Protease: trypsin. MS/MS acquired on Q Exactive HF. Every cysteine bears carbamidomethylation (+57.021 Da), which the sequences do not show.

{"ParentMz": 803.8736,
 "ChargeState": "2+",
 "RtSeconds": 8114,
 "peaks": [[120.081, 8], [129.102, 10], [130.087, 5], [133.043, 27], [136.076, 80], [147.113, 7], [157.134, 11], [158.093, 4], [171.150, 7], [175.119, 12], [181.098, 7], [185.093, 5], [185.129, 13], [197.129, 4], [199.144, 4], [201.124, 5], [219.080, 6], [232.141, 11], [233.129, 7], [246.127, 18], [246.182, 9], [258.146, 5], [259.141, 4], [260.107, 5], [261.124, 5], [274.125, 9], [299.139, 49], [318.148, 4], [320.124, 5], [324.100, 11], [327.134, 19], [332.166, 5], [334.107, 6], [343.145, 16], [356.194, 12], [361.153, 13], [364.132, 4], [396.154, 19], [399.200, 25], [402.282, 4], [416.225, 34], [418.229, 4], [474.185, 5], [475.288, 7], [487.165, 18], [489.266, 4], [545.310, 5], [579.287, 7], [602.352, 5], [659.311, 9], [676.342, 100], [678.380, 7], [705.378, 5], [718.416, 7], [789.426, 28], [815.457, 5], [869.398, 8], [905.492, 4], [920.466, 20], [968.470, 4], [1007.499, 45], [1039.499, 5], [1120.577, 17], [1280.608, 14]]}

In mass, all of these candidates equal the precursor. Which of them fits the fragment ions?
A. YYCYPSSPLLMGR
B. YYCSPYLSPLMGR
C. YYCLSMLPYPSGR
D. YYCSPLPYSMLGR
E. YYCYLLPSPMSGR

Answer: C
A count of matched b and y ions gives 6 for A, 6 for B, 12 for C, 6 for D and 6 for E.

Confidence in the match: very strong
Peak identities:
  133.043 Imm-C(cam)
  136.076 Imm-Y
  158.093 y1-NH3
  175.119 y1
  185.093 int(PS)
  201.124 int(LS)
  219.080 int(SM)
  232.141 y2
  233.129 int(PY-CO)
  261.124 int(PY)
  299.139 a2
  324.100 int(YC)
  327.134 b2
  332.166 int(LSM)
  343.145 int(CLS-H2O)
  361.153 int(CLS)
  399.200 y4-NH3
  416.225 y4
  487.165 b3
  579.287 y5
  659.311 y6-NH3
  676.342 y6
  789.426 y7
  920.466 y8
  1007.499 y9
  1120.577 y10
  1280.608 y11